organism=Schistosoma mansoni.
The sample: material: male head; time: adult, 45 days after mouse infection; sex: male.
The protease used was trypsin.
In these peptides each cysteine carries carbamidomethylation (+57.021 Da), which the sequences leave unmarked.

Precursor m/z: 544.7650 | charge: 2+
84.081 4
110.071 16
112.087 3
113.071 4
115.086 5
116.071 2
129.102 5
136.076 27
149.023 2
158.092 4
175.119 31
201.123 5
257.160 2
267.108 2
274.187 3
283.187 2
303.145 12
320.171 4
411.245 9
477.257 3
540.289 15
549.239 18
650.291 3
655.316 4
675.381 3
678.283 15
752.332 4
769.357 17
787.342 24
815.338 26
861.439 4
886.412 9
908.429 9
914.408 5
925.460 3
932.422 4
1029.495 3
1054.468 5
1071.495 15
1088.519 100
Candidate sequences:
1) YRNDEHVR - 99%
Modifications: none
Molecular formula: C45H69N17O15
Calculated mass: 1087.5159 Da
Mass error: -0.4 ppm
Share of listed intensity explained: 85%
Bond coverage: 7 of 7
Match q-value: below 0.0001
Neutral mass: 1087.515 Da
Order not fixed by the main ion series: none
Fragment ions: imm. H 110.071; imm. R-NH3 112.087; imm. Y 136.076; y(1)-NH3 158.092; y(1) 175.119; y(2)-NH3 257.160; int(EH) 267.108; y(2) 274.187; b(2)-NH3 303.145; b(2) 320.171; y(3) 411.245; y(4) 540.289; b(4) 549.239; a(5) 650.291; y(5) 655.316; b(5) 678.283; y(6)-NH3 752.332; y(6) 769.357; a(6) 787.342; b(6) 815.338; a(7) 886.412; y(7)-NH3 908.429; b(7) 914.408; y(7) 925.460; prec 1088.519